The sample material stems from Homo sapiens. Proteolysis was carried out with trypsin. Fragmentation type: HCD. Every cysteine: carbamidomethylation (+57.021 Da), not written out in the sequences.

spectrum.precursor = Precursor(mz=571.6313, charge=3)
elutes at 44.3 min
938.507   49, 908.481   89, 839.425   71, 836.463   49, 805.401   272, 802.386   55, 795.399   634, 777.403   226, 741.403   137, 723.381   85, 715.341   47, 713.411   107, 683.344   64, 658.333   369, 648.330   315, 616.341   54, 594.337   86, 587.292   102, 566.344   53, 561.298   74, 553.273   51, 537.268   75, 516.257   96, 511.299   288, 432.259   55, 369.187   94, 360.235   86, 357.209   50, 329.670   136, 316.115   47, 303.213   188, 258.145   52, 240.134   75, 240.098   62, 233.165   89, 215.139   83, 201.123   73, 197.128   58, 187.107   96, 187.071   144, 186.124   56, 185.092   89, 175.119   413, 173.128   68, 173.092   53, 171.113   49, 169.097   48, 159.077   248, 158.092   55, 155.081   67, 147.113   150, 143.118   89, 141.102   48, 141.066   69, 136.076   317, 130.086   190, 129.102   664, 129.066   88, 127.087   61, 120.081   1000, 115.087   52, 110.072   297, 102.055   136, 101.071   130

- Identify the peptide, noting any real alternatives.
  RPVSAM(+15.99)FIFSEEKR
Certainty: 99%

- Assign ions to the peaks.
  imm. E = 102.055, imm. F = 120.081, internal SA-H2O = 141.066, y1-NH3 = 158.092, internal SA = 159.077, internal VS-H2O = 169.097, y1 = 175.119, internal VS = 187.107, internal PV = 197.128, internal EK-H2O = 240.134, internal EK = 258.145, y2 = 303.213, b6 2+ = 329.670, y3 = 432.259, b5 = 511.299, y4 = 561.298, b6-CH4SO = 594.337, y5 = 648.330, b6 = 658.333, b7-CH4SO = 741.403, a7 = 777.403, y6 = 795.399, b7 = 805.401, y7 = 908.481

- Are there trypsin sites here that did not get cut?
  1 left uncut: after K13.

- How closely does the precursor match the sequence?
  The mass error is +0.3 ppm, as the calculated m/z is 571.6311.